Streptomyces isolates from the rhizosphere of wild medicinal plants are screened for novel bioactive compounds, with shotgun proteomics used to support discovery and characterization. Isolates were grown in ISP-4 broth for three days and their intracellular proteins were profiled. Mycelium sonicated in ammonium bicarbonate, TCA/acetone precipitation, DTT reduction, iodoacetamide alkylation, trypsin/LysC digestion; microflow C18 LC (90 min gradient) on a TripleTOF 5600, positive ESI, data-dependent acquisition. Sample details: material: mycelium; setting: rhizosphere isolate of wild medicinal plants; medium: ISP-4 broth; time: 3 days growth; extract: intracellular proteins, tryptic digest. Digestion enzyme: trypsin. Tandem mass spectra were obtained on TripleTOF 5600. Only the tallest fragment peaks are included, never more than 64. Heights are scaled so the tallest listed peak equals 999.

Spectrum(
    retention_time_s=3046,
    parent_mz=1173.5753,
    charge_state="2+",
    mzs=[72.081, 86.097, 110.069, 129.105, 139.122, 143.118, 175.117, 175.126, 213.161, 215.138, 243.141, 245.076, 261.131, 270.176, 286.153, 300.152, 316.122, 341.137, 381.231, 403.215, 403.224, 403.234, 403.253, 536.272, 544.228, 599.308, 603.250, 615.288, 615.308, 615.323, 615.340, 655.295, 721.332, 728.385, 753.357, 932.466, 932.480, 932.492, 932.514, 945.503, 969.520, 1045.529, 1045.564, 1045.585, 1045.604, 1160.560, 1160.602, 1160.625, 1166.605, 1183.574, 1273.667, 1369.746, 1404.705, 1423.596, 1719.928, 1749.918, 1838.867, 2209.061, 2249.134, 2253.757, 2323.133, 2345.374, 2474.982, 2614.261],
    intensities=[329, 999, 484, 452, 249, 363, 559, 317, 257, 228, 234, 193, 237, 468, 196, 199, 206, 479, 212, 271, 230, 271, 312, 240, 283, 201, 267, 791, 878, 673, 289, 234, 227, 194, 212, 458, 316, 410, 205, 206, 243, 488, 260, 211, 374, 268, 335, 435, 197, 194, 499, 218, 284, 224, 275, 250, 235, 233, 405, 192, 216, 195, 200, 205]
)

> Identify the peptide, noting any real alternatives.
GLVLDEADEMLDLGFLPDVER
Match probability: 99%

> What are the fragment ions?
72.081	imm. V
86.097	imm. L/I
143.118	a2
175.117	y1
270.176	b3
286.153	y2-18
403.234	y3
615.308	y5
728.385	y6
932.480	y8
1045.564	y9
1160.602	y10
1273.667	y11
1404.705	y12

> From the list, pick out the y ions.
y1, y3, y5, y6, y8, y9, y10, y11 and y12.

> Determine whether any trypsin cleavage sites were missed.
It has none.